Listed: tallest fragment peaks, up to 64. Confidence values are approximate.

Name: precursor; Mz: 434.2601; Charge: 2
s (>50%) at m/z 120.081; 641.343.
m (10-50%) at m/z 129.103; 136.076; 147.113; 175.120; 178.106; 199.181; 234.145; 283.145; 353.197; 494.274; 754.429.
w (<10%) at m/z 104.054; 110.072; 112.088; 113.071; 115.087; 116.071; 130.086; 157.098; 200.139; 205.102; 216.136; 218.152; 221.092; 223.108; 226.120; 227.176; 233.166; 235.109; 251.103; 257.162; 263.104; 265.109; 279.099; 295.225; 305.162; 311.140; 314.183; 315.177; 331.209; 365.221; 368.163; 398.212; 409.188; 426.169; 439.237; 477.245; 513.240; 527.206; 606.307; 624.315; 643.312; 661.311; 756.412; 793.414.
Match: IIFYGVR
Confidence: secure, 99%
Calculated mass: 866.5014 Da | Bond coverage: 5 of 6 | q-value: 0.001
Matched peaks: 112.088 imm R-NH3 | 120.081 imm F | 129.103 internal GV-CO | 136.076 imm Y | 157.098 internal GV | 175.120 y1+ | 199.181 a2+ | 221.092 internal YG | 227.176 b2+ | 257.162 y2-NH3+ | 283.145 internal FY-CO | 311.140 internal FY | 314.183 y3-NH3+ | 331.209 y3+ | 368.163 internal FYG | 477.245 y4-NH3+ | 494.274 y4+ | 624.315 y5-NH3+ | 641.343 y5+ | 754.429 y6+

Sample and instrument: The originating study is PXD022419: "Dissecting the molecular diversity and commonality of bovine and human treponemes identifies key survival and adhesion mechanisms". Conditions of this sample: material: cell pellet. The proteins underwent trypsin digestion. Recorded on Q Exactive.